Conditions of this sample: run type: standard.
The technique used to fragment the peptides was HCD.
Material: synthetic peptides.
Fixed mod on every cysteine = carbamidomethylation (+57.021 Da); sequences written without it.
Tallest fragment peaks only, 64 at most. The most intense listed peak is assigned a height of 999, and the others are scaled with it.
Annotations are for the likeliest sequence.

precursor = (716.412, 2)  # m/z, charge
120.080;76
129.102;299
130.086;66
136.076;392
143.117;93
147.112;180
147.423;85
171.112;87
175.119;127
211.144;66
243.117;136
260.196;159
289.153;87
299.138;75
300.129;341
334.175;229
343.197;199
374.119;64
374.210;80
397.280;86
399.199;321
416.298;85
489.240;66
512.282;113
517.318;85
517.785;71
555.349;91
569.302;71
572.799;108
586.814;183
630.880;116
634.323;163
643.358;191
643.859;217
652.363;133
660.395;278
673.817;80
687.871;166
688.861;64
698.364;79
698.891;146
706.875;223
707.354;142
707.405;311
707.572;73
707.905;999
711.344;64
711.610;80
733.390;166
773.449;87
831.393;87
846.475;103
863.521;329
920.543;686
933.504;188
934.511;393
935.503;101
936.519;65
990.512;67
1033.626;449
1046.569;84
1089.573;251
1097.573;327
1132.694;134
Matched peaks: 147.112 is y1+; 260.196 is y2+; 416.298 is y3+; 863.521 is y8+; 920.543 is y9+; 1033.626 is y10+; 517.318 is y10++; 1132.694 is y11+; 630.880 is y12++; 300.129 is b3+; 399.199 is b4+; 512.282 is b5+; 569.302 is b6+; 586.814 is b12++; 643.358 is b13++; 129.102 is y1-H2O+; 130.086 is y1-NH3+; 707.405 is precursor-H2O++; 707.905 is precursor-NH3++; 143.117 is internal LG-CO; 171.112 is internal LG; 643.859 is b13++ 13C
Peptide call: NGQVLGPGGHVRLK
Confidence: almost certain
Mods: none | Elemental formula: C62H106N22O17 | Intensity explained: 49% | Residues whose order the peaks leave open: N1-G2, P7-V11